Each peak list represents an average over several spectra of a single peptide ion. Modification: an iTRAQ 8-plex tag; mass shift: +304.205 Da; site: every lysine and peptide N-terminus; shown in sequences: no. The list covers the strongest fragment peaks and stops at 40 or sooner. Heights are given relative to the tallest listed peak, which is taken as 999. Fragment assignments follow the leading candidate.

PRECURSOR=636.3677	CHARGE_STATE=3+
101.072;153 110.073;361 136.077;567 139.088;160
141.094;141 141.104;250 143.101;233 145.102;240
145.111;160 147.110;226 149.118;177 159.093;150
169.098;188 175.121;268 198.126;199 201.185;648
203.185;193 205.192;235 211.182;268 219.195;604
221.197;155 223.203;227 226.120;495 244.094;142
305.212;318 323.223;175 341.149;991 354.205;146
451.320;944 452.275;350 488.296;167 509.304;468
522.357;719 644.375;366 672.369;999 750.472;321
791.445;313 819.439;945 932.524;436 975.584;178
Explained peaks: 451.320: y1, 522.357: y2, 750.472: y4, 975.584: y6, 488.296: y6^2+, 509.304: b2, 672.369: b3, 819.439: b4, 932.524: b5, 644.375: a3, 791.445: a4, 198.126: internal-PQ-CO, 226.120: internal-PQ, 244.094: internal-QD, 341.149: internal-PQD, 101.072: immonium Q, 136.077: immonium Y, 305.212: tag ion
Ranked matches: {"FGYFLPQDLAK": 0.99}
Elemental formula: C78[13C]14H139N19[15N]2O22
Calculated monoisotopic mass: 1906.0814 Da
From protein: Disulfide-bond oxidoreductase YghU (yghU, Q46845)

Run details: Derived from Escherichia coli. Fragmentation by HCD.